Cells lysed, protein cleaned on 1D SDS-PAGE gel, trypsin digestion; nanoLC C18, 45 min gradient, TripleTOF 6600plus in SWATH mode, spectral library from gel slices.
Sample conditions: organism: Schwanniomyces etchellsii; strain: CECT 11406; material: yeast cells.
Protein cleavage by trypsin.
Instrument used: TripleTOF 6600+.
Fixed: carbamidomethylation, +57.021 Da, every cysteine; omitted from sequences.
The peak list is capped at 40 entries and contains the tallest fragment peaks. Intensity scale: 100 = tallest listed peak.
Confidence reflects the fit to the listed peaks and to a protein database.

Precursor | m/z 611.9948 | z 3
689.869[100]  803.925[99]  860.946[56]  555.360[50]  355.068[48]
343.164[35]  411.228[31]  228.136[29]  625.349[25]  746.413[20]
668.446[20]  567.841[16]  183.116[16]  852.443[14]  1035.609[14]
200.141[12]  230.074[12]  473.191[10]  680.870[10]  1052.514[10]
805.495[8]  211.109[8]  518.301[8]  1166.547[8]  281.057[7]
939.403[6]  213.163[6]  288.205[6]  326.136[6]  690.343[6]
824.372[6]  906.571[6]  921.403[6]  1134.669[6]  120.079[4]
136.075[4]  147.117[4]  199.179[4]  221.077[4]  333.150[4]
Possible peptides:
* LNDIEDVETHLPGLLR, secure
Modifications: none | Molecular formula: C80H132N22O27 | Calculated monoisotopic mass: 1832.9632 Da | Precursor mass error: -0.4 ppm | Matched intensity: 75% | Bonds covered: 11 of 15 | Order taken from the database: E8-T9, P12-L14, L15-R16
Fragment ions:
mz,ion
200.14,a2
211.11,b2-NH3
228.14,b2
288.21,y2
326.14,b3-NH3
343.16,b3
473.19,internal DIED
518.30,y9(2+)
555.36,y5
567.84,y10(2+)
625.35,y11(2+)
668.45,y6
680.87,y12-H2O(2+)
689.87,y12(2+)
746.41,y13(2+)
803.93,y14(2+)
805.50,y7
852.44,y15-NH3(2+)
860.95,y15(2+)
1035.61,y9
1134.67,y10
1166.55,b10